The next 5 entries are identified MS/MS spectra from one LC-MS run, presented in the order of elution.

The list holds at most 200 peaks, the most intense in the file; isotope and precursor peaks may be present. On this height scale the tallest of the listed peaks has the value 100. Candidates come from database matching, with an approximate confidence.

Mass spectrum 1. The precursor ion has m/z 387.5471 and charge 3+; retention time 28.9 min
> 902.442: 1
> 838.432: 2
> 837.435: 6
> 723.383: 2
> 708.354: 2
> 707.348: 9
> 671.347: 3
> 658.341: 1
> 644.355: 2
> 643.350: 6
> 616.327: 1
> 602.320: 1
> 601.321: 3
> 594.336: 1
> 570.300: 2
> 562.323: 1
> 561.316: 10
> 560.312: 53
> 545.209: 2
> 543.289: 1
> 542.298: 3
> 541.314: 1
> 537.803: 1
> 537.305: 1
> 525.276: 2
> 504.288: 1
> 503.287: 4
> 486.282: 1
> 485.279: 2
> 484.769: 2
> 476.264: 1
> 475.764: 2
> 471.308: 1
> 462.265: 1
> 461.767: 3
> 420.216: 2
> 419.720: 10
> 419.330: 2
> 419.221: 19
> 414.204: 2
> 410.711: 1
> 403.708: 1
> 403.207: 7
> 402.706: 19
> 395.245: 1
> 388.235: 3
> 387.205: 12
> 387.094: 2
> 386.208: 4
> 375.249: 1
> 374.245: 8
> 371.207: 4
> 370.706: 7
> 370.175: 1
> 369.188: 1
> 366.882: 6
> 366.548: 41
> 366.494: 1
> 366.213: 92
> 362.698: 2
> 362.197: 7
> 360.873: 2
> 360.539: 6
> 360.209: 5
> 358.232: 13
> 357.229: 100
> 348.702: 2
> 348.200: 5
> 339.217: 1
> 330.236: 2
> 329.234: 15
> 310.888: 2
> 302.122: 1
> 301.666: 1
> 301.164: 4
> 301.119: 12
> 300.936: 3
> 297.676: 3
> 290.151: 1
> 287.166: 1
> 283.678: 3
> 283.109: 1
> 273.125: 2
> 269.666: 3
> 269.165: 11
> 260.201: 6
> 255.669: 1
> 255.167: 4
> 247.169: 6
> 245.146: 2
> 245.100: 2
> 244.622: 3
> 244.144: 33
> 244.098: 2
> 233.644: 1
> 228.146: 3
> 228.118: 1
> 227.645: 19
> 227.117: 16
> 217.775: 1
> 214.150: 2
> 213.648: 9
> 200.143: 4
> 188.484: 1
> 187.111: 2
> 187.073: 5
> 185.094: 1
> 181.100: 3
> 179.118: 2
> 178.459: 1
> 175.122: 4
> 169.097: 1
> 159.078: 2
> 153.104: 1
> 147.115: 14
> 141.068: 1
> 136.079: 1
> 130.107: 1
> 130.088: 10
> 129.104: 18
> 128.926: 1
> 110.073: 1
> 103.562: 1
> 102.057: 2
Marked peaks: 147.115 = y1 | 260.201 = y2 | 374.245 = y3 | 503.287 = y4 | 560.312 = y5 | 707.348 = y6 | 402.706 = y7++ | 244.144 = b2 | 357.229 = b3 | 179.118 = b3++ | 227.645 = b4++ | 601.321 = b5 | 301.164 = b5++ | 658.341 = b6 | 129.104 = y1-H2O | 130.088 = y1-NH3 | 485.279 = y4-H2O | 542.298 = y5-H2O | 543.289 = y5-NH3 | 643.350 = y6-CH4SO | 370.706 = y7-CH4SO++ | 227.117 = b2-NH3 | 339.217 = b3-H2O | 723.383 = b7-CH4SO | 837.435 = b8-CH4SO | 329.234 = a3 | 366.213 = precursor-CH4SO+++ | 159.078 = int. GE-CO | 187.073 = int. GE | 244.098 = int. EN | 245.100 = int. PM[Oxidation] | 283.109 = int. GEN-H2O | 301.119 = int. GEN | 302.122 = int. PM[Oxidation]G | 414.204 = int. GENL | 545.209 = int. PM[Oxidation]GEN | 102.057 = imm(E) | 130.107 = y1-H2O iso1 | 228.118 = b2-NH3 iso1 | 228.146 = b4++ iso1 | 245.146 = b2 iso1 | 301.666 = b5++ iso1 | 330.236 = a3 iso1 | 358.232 = b3 iso1 | 366.548 = precursor-CH4SO+++ iso1 | 366.882 = precursor-CH4SO+++ iso2 | 371.207 = y7-CH4SO++ iso1 | 375.249 = y3 iso1 | 403.207 = y7++ iso1 | 403.708 = y7++ iso2 | 486.282 = y4-H2O iso1 | 504.288 = y4 iso1 | 561.316 = y5 iso1 | 562.323 = y5 iso2 | 602.320 = b5 iso1 | 644.355 = y6-CH4SO iso1 | 708.354 = y6 iso1 | 838.432 = b8-CH4SO iso1
Matches:
#1 SRIPM[Oxidation]GENLK 99%
Precursor mass error: +15.1 ppm
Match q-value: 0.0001
Species: Carnobacterium divergens

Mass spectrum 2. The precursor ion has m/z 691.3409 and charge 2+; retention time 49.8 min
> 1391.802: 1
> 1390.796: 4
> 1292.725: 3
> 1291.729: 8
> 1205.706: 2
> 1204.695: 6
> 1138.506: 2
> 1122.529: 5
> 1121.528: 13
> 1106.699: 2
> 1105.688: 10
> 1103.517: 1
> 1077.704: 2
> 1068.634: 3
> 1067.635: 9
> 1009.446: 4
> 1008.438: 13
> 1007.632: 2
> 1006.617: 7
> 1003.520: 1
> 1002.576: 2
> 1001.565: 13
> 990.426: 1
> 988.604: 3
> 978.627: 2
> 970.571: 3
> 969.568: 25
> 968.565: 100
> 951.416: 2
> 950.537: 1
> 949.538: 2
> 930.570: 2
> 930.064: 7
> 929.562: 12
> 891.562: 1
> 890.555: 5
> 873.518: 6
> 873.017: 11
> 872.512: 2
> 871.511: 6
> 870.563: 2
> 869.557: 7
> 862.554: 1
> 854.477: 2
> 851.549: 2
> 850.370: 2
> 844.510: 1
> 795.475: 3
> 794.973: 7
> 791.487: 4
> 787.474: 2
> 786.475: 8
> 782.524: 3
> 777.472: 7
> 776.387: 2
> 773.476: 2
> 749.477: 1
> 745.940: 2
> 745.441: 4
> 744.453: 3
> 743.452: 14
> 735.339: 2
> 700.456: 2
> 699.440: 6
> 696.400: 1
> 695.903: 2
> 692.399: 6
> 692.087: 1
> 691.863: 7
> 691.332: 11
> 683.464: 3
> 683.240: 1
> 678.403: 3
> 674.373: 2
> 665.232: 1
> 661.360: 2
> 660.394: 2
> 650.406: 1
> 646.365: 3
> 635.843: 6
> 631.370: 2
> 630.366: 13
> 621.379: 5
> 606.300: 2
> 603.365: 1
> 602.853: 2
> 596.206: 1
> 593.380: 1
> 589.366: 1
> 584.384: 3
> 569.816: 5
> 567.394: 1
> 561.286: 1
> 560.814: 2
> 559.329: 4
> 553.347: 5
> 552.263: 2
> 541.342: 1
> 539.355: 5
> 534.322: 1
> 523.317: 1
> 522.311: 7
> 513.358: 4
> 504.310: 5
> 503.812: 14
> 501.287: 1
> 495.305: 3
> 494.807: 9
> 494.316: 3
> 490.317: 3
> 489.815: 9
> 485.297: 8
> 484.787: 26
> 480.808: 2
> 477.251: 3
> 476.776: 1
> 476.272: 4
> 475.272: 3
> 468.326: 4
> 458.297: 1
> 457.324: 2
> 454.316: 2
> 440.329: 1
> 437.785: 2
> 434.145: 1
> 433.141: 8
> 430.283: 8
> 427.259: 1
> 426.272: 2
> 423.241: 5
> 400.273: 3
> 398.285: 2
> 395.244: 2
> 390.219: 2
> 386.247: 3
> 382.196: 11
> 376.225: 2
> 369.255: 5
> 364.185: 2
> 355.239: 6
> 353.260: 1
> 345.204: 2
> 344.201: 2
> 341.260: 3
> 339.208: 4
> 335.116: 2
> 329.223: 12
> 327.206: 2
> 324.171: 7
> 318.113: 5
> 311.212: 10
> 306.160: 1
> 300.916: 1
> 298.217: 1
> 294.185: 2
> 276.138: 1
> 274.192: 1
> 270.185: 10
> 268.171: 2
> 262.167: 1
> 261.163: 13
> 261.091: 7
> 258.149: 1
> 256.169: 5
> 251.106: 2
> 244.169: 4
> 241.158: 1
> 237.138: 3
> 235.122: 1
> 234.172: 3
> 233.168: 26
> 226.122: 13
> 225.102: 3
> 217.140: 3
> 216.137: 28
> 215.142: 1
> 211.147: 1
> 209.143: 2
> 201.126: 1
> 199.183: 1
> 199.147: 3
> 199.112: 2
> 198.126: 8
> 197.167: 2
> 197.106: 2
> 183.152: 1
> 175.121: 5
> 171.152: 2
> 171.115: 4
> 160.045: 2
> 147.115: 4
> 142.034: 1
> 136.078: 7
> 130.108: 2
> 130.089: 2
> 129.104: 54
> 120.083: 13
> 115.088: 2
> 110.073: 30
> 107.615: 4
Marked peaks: 147.115 = y1 | 390.219 = y3 | 477.251 = y4 | 606.300 = y5 | 735.339 = y6 | 850.370 = y7 | 951.416 = y8 | 1008.438 = y9 | 1121.528 = y10 | 261.163 = b2 | 776.387 = b7 | 129.104 = y1-H2O | 130.089 = y1-NH3 | 990.426 = y9-H2O | 1103.517 = y10-H2O | 552.263 = y10-H2O++ | 233.168 = a2 | 120.083 = imm(F) | 130.108 = y1-H2O iso1 | 234.172 = a2 iso1 | 262.167 = b2 iso1 | 1009.446 = y9 iso1 | 1122.529 = y10 iso1
Matches:
#1 FIIGTDEESGWK 90%
Precursor mass error: +8.0 ppm
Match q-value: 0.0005

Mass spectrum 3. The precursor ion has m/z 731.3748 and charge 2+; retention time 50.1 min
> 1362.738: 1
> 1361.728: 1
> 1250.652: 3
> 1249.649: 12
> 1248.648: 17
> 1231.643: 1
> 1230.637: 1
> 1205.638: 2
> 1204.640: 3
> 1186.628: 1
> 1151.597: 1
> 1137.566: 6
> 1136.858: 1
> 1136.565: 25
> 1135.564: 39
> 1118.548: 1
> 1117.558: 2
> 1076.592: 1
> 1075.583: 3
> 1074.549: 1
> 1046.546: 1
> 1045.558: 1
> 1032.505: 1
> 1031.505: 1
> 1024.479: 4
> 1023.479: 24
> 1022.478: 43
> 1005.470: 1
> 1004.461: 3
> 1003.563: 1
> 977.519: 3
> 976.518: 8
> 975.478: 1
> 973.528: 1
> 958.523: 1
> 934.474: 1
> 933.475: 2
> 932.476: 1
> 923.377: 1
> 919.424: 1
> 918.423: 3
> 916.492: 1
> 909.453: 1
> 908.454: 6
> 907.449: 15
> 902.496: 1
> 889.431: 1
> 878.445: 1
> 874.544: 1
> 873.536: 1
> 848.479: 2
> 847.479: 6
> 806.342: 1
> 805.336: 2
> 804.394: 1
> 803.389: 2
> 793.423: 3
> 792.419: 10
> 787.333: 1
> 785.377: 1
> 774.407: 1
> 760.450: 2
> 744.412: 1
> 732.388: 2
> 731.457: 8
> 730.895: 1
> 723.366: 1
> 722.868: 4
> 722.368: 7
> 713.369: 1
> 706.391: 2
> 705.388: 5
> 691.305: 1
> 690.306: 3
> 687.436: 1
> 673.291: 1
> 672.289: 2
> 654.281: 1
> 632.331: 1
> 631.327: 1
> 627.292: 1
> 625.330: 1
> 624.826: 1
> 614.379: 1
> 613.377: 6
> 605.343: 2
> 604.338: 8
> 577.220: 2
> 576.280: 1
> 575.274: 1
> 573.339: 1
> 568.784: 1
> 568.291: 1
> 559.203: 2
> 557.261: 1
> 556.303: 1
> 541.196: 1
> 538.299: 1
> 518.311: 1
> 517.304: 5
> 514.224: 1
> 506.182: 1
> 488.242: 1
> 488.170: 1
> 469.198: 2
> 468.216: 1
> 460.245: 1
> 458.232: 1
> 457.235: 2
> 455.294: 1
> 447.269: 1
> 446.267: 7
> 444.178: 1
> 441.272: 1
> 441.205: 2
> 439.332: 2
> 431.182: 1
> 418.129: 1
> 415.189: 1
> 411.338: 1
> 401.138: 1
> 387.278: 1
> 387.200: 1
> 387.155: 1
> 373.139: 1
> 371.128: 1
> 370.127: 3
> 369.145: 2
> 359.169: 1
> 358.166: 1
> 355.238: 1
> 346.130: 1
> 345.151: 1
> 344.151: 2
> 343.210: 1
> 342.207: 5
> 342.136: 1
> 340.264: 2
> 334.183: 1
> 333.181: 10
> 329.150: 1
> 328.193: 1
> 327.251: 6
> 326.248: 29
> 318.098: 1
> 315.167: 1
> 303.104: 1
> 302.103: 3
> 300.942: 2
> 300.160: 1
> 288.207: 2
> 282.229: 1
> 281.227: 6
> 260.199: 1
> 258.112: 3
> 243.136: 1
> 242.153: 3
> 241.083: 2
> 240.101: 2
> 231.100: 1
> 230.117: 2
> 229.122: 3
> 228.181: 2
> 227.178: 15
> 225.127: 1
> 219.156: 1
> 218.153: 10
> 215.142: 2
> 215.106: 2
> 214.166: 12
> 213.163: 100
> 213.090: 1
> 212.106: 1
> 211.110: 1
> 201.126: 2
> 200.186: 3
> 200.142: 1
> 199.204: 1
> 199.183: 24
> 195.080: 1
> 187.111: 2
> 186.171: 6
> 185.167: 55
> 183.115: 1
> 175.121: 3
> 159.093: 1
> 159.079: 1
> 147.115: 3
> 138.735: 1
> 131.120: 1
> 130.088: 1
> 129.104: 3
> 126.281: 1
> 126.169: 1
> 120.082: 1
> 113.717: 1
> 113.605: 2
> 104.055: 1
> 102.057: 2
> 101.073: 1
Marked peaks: 175.121 = y1 | 387.278 = y3 | 613.377 = y5 | 760.450 = y6 | 847.479 = y7 | 976.518 = y8 | 1075.583 = y9 | 538.299 = y9++ | 1204.640 = y10 | 258.112 = b2 | 387.155 = b3 | 958.523 = y8-H2O | 1186.628 = y10-H2O | 240.101 = b2-H2O | 241.083 = b2-NH3 | 369.145 = b3-H2O | 370.127 = b3-NH3 | 468.216 = b4-H2O | 469.198 = b4-NH3 | 101.073 = a1 | 230.117 = a2 | 722.368 = precursor-H2O++ | 102.057 = imm(E) | 120.082 = imm(F) | 371.128 = b3-NH3 iso1 | 614.379 = y5 iso1 | 722.868 = precursor-H2O++ iso1 | 723.366 = precursor-H2O++ iso2 | 848.479 = y7 iso1 | 977.519 = y8 iso1 | 1076.592 = y9 iso1 | 1205.638 = y10 iso1
Matches:
#1 QEEVESFPELVR 90%
Precursor mass error: +13.9 ppm
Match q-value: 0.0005
Likely also present: VLILDDSTSALDAK/2 at m/z 730.91, with 147.115 = y1 | 213.163 = b2 | 218.153 = y2 | 326.248 = b3 | 333.181 = y3 | 439.332 = b4 | 446.267 = y4 | 517.304 = y5 | 604.338 = y6 | 705.388 = y7 | 792.419 = y8 | 907.449 = y9 | 1022.478 = y10 | 1135.564 = y11 | 1248.648 = y12 | 1361.728 = y13

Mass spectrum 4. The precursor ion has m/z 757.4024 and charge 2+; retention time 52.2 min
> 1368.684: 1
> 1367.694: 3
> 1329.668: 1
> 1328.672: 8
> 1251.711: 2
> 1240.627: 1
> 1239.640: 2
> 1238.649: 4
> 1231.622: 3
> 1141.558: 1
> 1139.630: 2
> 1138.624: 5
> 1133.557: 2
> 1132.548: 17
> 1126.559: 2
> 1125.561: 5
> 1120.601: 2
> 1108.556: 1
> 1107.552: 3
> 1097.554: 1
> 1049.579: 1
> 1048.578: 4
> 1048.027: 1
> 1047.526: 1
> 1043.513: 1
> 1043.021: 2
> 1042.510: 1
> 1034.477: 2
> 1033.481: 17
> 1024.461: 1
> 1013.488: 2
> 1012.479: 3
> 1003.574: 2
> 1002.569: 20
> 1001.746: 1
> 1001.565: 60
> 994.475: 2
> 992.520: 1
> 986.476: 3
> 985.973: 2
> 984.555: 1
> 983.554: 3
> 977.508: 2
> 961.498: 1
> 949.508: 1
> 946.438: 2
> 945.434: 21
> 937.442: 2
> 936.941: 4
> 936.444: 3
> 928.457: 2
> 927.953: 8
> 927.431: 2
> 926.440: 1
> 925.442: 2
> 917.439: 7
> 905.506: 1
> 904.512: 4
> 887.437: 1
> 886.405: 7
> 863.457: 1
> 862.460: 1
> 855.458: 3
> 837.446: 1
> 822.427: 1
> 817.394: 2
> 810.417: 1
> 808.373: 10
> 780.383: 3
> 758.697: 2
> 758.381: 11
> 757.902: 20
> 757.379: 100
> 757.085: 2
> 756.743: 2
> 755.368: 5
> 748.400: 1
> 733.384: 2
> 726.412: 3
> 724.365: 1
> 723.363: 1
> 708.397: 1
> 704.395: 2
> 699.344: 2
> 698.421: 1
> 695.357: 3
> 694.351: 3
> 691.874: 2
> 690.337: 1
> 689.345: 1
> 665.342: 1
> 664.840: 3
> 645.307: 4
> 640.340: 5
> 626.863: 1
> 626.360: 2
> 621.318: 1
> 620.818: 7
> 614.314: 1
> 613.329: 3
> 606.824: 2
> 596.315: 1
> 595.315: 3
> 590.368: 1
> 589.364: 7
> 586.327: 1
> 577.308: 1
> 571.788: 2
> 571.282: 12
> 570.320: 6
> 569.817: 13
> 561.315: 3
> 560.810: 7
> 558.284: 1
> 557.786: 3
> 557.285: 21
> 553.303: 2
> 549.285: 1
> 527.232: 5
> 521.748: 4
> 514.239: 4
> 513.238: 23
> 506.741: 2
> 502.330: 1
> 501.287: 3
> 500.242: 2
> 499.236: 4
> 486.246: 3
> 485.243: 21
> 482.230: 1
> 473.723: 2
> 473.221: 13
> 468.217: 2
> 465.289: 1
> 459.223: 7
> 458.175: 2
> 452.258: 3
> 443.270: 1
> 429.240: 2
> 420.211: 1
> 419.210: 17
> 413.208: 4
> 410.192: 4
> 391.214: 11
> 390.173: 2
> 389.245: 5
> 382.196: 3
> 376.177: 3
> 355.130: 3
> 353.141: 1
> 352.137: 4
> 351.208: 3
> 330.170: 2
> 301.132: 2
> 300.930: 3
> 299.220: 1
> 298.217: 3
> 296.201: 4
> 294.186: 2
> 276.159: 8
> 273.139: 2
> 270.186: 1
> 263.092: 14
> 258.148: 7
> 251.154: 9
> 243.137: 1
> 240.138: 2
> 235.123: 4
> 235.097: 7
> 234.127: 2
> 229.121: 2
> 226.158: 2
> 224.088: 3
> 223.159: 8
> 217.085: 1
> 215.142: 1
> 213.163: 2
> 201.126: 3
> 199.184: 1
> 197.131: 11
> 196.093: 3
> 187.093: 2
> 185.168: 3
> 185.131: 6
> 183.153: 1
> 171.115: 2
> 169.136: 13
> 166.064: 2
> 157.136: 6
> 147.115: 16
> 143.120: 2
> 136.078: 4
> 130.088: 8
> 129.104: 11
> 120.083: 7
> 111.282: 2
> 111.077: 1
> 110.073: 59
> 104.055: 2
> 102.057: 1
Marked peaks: 147.115 = y1 | 276.159 = y2 | 389.245 = y3 | 502.330 = y4 | 589.364 = y5 | 704.395 = y6 | 904.512 = y8 | 1001.565 = y9 | 501.287 = y9++ | 1138.624 = y10 | 569.817 = y10++ | 1251.711 = y11 | 626.360 = y11++ | 263.092 = b2 | 376.177 = b3 | 513.238 = b4 | 810.417 = b7 | 925.442 = b8 | 1012.479 = b9 | 506.741 = b9++ | 1125.561 = b10 | 1238.649 = b11 | 1367.694 = b12 | 129.104 = y1-H2O | 130.088 = y1-NH3 | 258.148 = y2-H2O | 983.554 = y9-H2O | 560.810 = y10-H2O++ | 1107.552 = b10-H2O | 235.097 = a2 | 485.243 = a4 | 748.400 = precursor-H2O++ | 382.196 = int. MLH | 413.208 = int. PSID | 429.240 = int. IDSL | 500.242 = int. PSIDS | 613.329 = int. PSIDSL | 102.057 = imm(E) | 104.055 = imm(M) | 110.073 = imm(H) | 111.077 = imm(H) iso1 | 486.246 = a4 iso1 | 514.239 = b4 iso1 | 561.315 = y10-H2O++ iso1 | 570.320 = y10++ iso1 | 590.368 = y5 iso1 | 626.863 = y11++ iso1 | 926.440 = b8 iso1 | 984.555 = y9-H2O iso1 | 1002.569 = y9 iso1 | 1003.574 = y9 iso2 | 1013.488 = b9 iso1 | 1108.556 = b10-H2O iso1 | 1126.559 = b10 iso1 | 1139.630 = y10 iso1
Matches:
#1 MMLHPSIDSLLEK 99%
Precursor mass error: +14.7 ppm
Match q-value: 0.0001
Species: Carnobacterium divergens

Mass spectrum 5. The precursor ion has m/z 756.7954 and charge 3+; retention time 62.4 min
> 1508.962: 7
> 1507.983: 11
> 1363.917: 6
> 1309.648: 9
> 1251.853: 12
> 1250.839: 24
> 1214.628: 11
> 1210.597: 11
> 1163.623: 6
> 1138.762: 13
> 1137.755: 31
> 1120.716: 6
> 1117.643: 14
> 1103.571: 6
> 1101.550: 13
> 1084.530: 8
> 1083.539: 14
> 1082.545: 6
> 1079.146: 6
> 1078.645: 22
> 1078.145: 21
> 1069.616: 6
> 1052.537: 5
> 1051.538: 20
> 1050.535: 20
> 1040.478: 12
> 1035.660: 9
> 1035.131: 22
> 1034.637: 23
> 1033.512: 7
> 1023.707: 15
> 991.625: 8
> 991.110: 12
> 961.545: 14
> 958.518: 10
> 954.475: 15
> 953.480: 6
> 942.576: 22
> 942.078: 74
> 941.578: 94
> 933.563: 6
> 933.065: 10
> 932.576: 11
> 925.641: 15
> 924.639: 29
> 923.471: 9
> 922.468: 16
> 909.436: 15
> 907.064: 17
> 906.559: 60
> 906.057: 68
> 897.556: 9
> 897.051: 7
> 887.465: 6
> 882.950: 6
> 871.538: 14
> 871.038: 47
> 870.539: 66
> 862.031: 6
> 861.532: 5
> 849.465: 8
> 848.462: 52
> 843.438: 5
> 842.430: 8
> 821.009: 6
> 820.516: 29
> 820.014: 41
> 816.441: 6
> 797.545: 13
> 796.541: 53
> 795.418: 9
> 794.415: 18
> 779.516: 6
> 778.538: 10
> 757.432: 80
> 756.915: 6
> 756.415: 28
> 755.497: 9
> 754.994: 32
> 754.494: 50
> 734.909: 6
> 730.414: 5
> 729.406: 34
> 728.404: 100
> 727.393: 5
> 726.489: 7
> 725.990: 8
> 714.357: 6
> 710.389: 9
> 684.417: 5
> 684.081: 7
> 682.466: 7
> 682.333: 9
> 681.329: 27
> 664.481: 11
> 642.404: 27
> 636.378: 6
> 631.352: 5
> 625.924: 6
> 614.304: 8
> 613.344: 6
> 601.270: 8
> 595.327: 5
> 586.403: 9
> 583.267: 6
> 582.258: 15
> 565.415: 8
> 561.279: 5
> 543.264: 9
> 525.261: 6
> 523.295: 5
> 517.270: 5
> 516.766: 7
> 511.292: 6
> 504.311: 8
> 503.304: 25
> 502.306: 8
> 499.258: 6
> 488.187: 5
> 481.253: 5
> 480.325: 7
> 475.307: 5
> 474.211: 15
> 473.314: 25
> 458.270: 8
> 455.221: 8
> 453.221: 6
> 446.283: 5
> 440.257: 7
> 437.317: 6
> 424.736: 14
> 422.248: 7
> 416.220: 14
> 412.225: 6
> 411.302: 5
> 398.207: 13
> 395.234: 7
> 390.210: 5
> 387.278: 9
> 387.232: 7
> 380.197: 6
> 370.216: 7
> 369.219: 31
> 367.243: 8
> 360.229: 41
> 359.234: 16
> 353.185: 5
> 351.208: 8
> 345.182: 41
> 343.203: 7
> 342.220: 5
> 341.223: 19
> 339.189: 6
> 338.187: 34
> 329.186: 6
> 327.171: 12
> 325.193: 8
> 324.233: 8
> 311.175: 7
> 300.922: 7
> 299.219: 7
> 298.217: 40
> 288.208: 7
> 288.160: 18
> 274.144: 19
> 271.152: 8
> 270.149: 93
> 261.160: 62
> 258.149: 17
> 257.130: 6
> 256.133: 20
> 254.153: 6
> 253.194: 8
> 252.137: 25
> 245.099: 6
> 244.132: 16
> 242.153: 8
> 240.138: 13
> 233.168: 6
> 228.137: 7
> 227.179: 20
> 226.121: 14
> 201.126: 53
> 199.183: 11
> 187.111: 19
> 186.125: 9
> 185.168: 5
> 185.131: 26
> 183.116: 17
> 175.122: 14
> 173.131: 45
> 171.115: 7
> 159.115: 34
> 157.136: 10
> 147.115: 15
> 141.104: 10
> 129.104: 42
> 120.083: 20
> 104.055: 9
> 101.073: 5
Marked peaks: 147.115 = y1 | 261.160 = y2 | 360.229 = y3 | 473.314 = y4 | 586.403 = y5 | 796.541 = y7 | 924.639 = y8 | 1023.707 = y9 | 1137.755 = y10 | 1250.839 = y11 | 625.924 = y11++ | 1363.917 = y12 | 682.466 = y12++ | 1507.983 = y14 | 754.494 = y14++ | 820.014 = y15++ | 870.539 = y16++ | 906.057 = y17++ | 941.578 = y18++ | 991.110 = y19++ | 1034.637 = y20++ | 1078.145 = y21++ | 201.126 = b2 | 288.160 = b3 | 387.232 = b4 | 458.270 = b5 | 129.104 = y1-H2O | 244.132 = y2-NH3 | 342.220 = y3-H2O | 343.203 = y3-NH3 | 779.516 = y7-NH3 | 1120.716 = y10-NH3 | 861.532 = y16-H2O++ | 862.031 = y16-NH3++ | 897.051 = y17-H2O++ | 932.576 = y18-H2O++ | 933.065 = y18-NH3++ | 183.116 = b2-H2O | 270.149 = b3-H2O | 369.219 = b4-H2O | 440.257 = b5-H2O | 511.292 = b6-H2O | 728.404 = b15-NH3++ | 173.131 = a2 | 359.234 = a4 | 159.115 = int. SV-CO | 171.115 = int. VA | 187.111 = int. SV | 199.183 = int. LL-CO | 227.179 = int. LL | 228.137 = int. LN | 240.138 = int. SVA-H2O | 242.153 = int. VAA | 256.133 = int. SSV-H2O | 258.149 = int. SVA | 274.144 = int. SSV | 324.233 = int. PII | 329.186 = int. SVAA | 341.223 = int. LLN | 345.182 = int. SSVA | 437.317 = int. PIII | 104.055 = imm(M) | 271.152 = b3-H2O iso1 | 754.994 = y14++ iso1 | 755.497 = y14++ iso2 | 797.545 = y7 iso1 | 820.516 = y15++ iso1 | 871.038 = y16++ iso1 | 871.538 = y16++ iso2 | 897.556 = y17-H2O++ iso1 | 906.559 = y17++ iso1 | 907.064 = y17++ iso2 | 925.641 = y8 iso1 | 933.563 = y18-NH3++ iso1 | 942.078 = y18++ iso1 | 942.576 = y18++ iso2 | 1035.131 = y20++ iso1 | 1078.645 = y21++ iso1 | 1079.146 = y21++ iso2 | 1138.762 = y10 iso1 | 1251.853 = y11 iso1
Matches:
#1 ISSVAATMGSLLNVKPIIIVNK 99%
Precursor mass error: +15.7 ppm
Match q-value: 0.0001
Likely also present: GKFGIPM[Oxidation]ENLIQQLVEDYR/3 at m/z 756.07, with 175.122 = y1 | 186.125 = b2 | 338.187 = y2 | 503.304 = b5 | 582.258 = y4 | 681.329 = y5 | 794.415 = y6 | 1050.535 = y8 | 1103.571 = b10 | 1163.623 = y9

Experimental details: Experimental condition: material: bacterial cells; medium: meat simulation medium; time: exponential growth phase. Proteins were cut into peptides with trypsin. The spectra come from Q Exactive HF-X, and fragmentation was by HCD.